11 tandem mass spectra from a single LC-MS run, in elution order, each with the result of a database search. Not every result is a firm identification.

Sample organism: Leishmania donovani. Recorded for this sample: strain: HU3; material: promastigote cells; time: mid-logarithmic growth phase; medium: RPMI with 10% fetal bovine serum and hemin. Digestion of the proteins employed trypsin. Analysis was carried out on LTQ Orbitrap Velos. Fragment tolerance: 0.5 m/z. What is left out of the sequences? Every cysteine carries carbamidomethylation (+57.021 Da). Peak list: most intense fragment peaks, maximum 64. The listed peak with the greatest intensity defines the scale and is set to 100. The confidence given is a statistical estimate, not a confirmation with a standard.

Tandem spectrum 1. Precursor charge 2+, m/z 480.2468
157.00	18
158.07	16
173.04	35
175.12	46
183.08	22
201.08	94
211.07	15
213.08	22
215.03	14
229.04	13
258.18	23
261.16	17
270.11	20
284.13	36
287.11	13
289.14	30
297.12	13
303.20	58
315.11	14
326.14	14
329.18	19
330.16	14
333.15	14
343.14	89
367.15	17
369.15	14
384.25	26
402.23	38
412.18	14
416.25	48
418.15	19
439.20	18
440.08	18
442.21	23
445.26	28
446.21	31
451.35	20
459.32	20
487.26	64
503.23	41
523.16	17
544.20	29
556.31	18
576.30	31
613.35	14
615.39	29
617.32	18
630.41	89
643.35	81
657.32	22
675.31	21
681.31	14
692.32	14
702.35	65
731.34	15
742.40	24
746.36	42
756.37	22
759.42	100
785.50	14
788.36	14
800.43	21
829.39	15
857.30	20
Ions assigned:
- a2, 173.04
- y1, 175.12
- b2-18, 183.08
- b2, 201.08
- y2, 303.20
- b3, 330.16
- y3, 416.25
- y4, 487.26
- b5, 544.20
- y5-17, 613.35
- y5, 630.41
- b6, 657.32
- y6-17, 742.40
- y6, 759.42
- b7, 785.50
Sequences that fit:
1) AEEE[Methyl]ALQR: fairly confident
Chemical formula: C39H66N12O16
Precursor mass error: +7.4 ppm
Stretches of unproven order: A1-E2

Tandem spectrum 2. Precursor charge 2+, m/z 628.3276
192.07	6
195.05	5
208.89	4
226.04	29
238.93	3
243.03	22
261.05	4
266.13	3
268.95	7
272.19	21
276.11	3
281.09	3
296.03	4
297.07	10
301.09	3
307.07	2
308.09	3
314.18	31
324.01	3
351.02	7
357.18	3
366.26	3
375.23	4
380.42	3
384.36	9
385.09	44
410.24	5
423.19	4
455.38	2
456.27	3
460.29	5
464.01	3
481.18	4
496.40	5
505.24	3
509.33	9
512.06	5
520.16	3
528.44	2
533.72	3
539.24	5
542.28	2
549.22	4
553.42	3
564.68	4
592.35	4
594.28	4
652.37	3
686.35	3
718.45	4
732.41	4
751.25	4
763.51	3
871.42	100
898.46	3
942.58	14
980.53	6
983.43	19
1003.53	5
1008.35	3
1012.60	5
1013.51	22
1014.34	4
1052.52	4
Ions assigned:
- b2-17, 226.04
- b2, 243.03
- b3-18, 296.03
- b3-17, 297.07
- b3, 314.18
- y3, 375.23
- b4, 385.09
- y5-18, 542.28
- b6, 553.42
- y6-17, 686.35
- y8, 871.42
- y9, 942.58
- y10, 1013.51
- y10 isotope, 1014.34
Sequences that fit:
1) NQAAPAE[Methyl]GQTVR: tentative

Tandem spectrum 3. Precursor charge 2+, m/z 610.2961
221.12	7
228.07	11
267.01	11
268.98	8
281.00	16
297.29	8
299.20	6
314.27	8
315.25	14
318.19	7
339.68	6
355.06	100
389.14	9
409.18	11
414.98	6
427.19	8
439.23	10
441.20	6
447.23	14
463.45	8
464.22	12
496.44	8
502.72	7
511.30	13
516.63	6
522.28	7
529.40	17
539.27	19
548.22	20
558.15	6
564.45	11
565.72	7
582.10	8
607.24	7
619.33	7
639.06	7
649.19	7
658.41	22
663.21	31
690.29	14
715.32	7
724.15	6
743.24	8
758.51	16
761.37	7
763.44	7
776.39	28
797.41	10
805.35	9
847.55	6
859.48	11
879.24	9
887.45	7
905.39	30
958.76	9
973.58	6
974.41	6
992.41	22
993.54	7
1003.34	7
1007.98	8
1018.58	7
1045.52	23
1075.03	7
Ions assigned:
- b2, 228.07
- b3, 315.25
- y2, 318.19
- y6^2, 389.14
- b4-17, 427.19
- y3, 447.23
- b5-18, 539.27
- y4, 548.22
- y5, 663.21
- y6, 776.39
- y7-18, 887.45
- y7, 905.39
- y8, 992.41
- y8 isotope, 993.54
- b9, 1045.52
Sequences that fit:
1) LNSELDTEE[Methyl]R: leaning
2) LNSELDTE[Methyl]ER: doubtful

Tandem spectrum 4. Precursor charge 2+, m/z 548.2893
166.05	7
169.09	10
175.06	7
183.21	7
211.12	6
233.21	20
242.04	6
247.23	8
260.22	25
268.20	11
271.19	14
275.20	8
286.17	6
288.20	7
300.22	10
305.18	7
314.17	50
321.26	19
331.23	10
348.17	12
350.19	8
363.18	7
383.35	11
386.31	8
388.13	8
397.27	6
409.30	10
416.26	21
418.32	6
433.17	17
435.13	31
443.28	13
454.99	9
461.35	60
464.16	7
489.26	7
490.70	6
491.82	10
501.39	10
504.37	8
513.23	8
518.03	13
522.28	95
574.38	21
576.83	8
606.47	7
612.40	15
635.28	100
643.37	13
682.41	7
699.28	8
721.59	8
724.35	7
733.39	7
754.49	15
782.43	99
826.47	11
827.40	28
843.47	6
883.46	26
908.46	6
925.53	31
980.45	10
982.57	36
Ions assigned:
- a3, 286.17
- b3, 314.17
- y3, 321.26
- y4-17, 418.32
- y4, 435.13
- b4-18, 443.28
- b4, 461.35
- y9^2, 491.82
- y5-18, 504.37
- y5, 522.28
- b5, 574.38
- y6, 635.28
- b6-18, 643.37
- y7, 782.43
- y8-17, 908.46
- y8, 925.53
- y9, 982.57
Sequences that fit:
1) IGE[Methyl]FLSNSSK: fairly confident
Chemical formula: C48H78N12O17
Precursor mass error: +3.0 ppm
Stretches of unproven order: S8-K10

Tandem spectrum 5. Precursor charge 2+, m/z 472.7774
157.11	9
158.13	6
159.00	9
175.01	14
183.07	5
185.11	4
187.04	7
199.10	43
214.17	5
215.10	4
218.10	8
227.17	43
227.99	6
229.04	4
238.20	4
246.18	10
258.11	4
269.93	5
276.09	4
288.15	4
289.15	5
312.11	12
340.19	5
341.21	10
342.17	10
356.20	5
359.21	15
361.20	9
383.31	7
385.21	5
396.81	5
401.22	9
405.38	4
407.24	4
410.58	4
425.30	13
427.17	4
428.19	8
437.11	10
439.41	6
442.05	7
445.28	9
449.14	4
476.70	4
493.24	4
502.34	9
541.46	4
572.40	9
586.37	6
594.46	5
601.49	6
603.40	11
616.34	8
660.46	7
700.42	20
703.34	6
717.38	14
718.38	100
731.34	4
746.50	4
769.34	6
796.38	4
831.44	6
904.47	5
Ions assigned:
- y1-18, 157.11
- y1, 175.01
- a2, 199.10
- b2, 227.17
- y2, 246.18
- y3-18, 341.21
- y3, 359.21
- b4-18, 425.30
- y4, 502.34
- y5, 603.40
- y6-18, 700.42
- y6, 718.38
- y7, 831.44
Sequences that fit:
1) LLDTE[Methyl]LAR: fairly confident
Chemical formula: C41H73N11O14
Precursor mass error: +6.8 ppm
Stretches of unproven order: none

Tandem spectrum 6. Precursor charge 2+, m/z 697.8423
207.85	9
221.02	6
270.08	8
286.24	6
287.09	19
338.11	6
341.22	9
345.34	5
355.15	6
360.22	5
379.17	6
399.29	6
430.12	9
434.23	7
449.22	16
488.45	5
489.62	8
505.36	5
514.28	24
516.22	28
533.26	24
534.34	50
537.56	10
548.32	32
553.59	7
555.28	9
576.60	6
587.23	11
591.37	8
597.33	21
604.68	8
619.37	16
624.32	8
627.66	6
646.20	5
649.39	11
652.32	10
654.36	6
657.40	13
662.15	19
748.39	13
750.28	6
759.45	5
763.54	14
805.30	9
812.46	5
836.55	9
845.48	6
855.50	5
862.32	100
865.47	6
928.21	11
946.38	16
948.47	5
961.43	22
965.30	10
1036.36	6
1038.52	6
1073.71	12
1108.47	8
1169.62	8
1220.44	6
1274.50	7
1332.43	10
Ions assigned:
- b3-17, 270.08
- b3, 287.09
- b4, 434.23
- y3, 449.22
- a5, 505.36
- b5-17, 516.22
- b5, 533.26
- y4, 548.32
- y5, 619.37
- y6, 748.39
- b8-17, 759.45
- y7, 805.30
- y8, 862.32
- b10, 946.38
- y9, 961.43
- y10, 1108.47
- b12, 1220.44
Sequences that fit:
1) TGQFVGGEAVME[Methyl]R: fairly confident
Chemical formula: C59H95N17O20S
Precursor mass error: +2.9 ppm
Stretches of unproven order: T1-Q3, M11-E12

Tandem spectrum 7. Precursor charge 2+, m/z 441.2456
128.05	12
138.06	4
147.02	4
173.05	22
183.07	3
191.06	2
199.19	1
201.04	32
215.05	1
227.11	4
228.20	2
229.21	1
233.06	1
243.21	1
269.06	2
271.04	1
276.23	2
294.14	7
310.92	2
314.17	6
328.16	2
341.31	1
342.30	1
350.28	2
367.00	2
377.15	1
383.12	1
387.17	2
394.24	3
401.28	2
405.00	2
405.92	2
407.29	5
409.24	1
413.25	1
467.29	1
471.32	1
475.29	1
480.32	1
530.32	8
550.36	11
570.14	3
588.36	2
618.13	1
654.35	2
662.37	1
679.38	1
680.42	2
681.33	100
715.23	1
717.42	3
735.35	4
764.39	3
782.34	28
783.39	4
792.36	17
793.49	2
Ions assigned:
- y1, 147.02
- a2, 173.05
- b2-18, 183.07
- b2, 201.04
- y2, 294.14
- b3-18, 314.17
- y3, 407.29
- y4, 550.36
- y5, 681.33
- b6-18, 717.42
- b6, 735.35
- y6-18, 764.39
- y6, 782.34
- y6 isotope, 783.39
Sequences that fit:
1) VTME[Methyl]LFK: fairly confident
Chemical formula: C41H68N8O11S
Precursor mass error: +4.3 ppm
Stretches of unproven order: none

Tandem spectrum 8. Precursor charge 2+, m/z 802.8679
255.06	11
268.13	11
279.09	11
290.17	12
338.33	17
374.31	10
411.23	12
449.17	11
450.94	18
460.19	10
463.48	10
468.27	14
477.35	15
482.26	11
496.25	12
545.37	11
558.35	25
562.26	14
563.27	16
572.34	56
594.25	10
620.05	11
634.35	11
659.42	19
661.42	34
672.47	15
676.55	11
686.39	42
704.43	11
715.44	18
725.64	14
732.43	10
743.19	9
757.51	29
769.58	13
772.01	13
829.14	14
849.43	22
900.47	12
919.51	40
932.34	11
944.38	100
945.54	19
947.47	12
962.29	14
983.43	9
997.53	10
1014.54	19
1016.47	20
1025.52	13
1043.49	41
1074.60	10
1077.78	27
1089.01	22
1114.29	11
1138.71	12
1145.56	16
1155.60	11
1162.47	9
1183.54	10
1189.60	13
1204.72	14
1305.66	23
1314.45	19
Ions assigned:
- y2, 290.17
- b5, 562.26
- y5, 572.34
- b6, 661.42
- y6, 686.39
- b8, 919.51
- y8, 944.38
- y8 isotope, 945.54
- b9-17, 1016.47
- y9-18, 1025.52
- y9, 1043.49
- y11, 1305.66
Sequences that fit:
1) DALDFVDE[Methyl]NPNADR: fairly confident
Chemical formula: C67H101N19O27
Precursor mass error: +6.1 ppm
Stretches of unproven order: D1-L3, D4-F5, D7-E8, P10-A12, D13-R14

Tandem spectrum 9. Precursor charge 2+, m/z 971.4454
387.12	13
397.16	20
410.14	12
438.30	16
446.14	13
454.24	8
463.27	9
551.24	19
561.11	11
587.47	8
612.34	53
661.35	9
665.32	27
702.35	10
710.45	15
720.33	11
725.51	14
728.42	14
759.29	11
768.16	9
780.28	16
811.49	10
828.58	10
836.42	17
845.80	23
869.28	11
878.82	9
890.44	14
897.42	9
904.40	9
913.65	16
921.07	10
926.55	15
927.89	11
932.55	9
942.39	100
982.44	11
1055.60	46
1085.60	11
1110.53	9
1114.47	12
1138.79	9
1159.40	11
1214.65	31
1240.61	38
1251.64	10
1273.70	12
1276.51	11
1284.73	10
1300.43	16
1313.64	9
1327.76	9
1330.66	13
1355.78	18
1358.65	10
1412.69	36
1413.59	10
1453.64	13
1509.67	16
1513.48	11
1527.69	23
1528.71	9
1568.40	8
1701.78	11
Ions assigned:
- a4, 387.12
- b4-18, 397.16
- y5, 665.32
- b7, 702.35
- b8, 759.29
- b9-18, 869.28
- y7, 942.39
- b10-18, 982.44
- y8, 1055.60
- b11, 1114.47
- y10, 1240.61
- y11, 1355.78
- y12, 1412.69
- y12 isotope, 1413.59
- y13-18, 1509.67
- y13, 1527.69
- y13 isotope, 1528.71
Sequences that fit:
1) EADVDGDGQINYE[Methyl]EFVK: tentative
2) EADVDGDGQINYEE[Methyl]FVK: tentative

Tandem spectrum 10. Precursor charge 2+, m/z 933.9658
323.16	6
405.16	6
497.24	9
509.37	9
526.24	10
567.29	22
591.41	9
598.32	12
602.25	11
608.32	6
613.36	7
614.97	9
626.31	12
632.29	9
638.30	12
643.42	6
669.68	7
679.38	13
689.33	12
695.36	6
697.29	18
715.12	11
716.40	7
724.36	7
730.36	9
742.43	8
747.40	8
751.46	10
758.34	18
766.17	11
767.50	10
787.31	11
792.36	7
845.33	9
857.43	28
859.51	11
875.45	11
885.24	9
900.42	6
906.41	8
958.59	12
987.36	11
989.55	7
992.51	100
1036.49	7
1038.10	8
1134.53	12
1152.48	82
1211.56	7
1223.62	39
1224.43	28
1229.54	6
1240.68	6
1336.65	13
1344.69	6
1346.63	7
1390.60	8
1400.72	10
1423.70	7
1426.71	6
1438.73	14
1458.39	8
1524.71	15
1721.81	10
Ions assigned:
- y3-18, 405.16
- y9^2, 497.24
- y5, 567.29
- b6-18, 626.31
- y6, 638.30
- b7-18, 697.29
- y7, 767.50
- b8-18, 857.43
- b8, 875.45
- y9, 992.51
- y10-18, 1134.53
- y10, 1152.48
- b11-18, 1211.56
- y11, 1223.62
- y11 isotope, 1224.43
- b11, 1229.54
- y12, 1336.65
- y13, 1423.70
- b14-18, 1426.71
- y14, 1524.71
Sequences that fit:
1) GWVTSLACPQQ[Deamidated]AGSYIK: leaning
2) GWVTSLACPQ[Deamidated]QAGSYIK: doubtful

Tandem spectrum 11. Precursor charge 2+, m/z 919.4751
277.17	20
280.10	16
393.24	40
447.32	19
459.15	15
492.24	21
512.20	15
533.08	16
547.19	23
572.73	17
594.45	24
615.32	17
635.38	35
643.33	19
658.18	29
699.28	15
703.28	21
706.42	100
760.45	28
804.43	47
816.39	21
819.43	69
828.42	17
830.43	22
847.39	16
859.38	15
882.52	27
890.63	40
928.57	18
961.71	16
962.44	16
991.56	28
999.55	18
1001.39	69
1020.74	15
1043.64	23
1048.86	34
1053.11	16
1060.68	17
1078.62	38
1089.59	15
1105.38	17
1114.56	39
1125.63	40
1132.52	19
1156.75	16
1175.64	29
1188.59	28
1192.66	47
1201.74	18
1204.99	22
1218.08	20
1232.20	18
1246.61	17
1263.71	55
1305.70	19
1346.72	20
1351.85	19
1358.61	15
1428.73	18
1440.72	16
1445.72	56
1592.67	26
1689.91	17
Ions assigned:
- y3, 393.24
- y4, 492.24
- y5, 635.38
- y6, 706.42
- b7, 760.45
- y7, 819.43
- b8-17, 830.43
- b8, 847.39
- y8, 890.63
- y9, 991.56
- b10-18, 1001.39
- y10, 1078.62
- b11-18, 1114.56
- b11, 1132.52
- y11-17 or a12, 1175.64
- y11, 1192.66
- y12, 1263.71
- b13, 1346.72
- b14-17, 1428.73
- b14, 1445.72
- b15, 1592.67
Sequences that fit:
1) AVCMIANSTAIAE[Methyl]VFAR: fairly confident
Chemical formula: C79H132N22O24S2
Precursor mass error: +7.1 ppm
Stretches of unproven order: A1-I5, A16-R17